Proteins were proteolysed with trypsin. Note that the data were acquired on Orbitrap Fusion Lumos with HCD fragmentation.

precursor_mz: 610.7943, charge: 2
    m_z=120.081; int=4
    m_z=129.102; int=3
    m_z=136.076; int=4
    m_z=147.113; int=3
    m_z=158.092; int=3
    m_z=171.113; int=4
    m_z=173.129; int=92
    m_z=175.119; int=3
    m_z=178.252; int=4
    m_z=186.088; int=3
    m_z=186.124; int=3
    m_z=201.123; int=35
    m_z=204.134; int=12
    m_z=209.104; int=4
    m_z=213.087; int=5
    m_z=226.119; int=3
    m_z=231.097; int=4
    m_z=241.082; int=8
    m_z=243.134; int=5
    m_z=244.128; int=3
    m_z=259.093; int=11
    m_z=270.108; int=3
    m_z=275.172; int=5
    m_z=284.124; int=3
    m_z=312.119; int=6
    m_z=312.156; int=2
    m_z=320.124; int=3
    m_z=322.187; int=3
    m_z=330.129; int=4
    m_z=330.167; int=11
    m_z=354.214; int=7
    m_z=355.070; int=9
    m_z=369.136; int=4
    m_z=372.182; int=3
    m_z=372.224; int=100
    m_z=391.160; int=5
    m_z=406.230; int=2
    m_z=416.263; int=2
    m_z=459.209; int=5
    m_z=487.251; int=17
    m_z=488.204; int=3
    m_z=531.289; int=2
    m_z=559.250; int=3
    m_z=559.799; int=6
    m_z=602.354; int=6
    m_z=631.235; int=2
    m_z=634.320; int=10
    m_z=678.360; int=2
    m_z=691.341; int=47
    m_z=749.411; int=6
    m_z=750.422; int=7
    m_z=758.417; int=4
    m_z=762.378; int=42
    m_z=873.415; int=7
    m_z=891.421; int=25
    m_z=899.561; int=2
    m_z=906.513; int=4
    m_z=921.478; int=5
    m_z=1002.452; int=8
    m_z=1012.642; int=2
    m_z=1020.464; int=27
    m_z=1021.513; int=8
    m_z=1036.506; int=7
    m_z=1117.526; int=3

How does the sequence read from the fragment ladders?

Precursor (2+) at m/z 610.7943: neutral mass 1219.574 Da.

We read the y series from the C-terminus, starting from water plus a proton (19.018):
y1 147.113: +128.095 = K
y2 204.134: +57.021 = G
y3 275.172: +71.038 = A
y4 372.224: +97.052 = P
y5 487.251: +115.027 = D
y6 634.320: +147.069 = F
y7 691.341: +57.021 = G
y8 762.378: +71.037 = A
y9 891.421: +129.043 = E
y10 1020.464: +129.043 = E
Delta (MH+ - last y): 200.12 = perhaps L/I + S, or T + V (order unknown)

b series, N-terminal end first, starting from the mass of a proton (1.007):
b2 201.123: +200.116 = perhaps L/I + S, or T + V (order unknown)
b3 330.167: +129.044 = E
b4 459.209: +129.042 = E

The steps fix <gap 200.116>EEAGFDPAGK, where a mass stands for residues that they leave open.

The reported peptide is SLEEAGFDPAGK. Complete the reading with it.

200.116 = SL (calculated 200.116)
Peptide mass: 1219.572 Da (calculated).

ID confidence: secure
Fragment assignments:
120.081,immonium F
129.102,y1-H2O
147.113,y1
173.129,a2
186.124,y2-H2O
201.123,b2
204.134,y2
213.087,int DP
226.119,int PAG
231.097,int EE-CO
241.082,int EE-H2O
243.134,int LE
259.093,int EE
275.172,y3
284.124,int DPA
312.119,int EEA-H2O
312.156,b3-H2O
320.124,int GFD
330.129,int EEA
330.167,b3
354.214,y4-H2O
372.224,y4
391.160,int AGFD
459.209,b4
487.251,y5
634.320,y6
691.341,y7
762.378,y8
873.415,y9-H2O
891.421,y9
1002.452,y10-H2O
1020.464,y10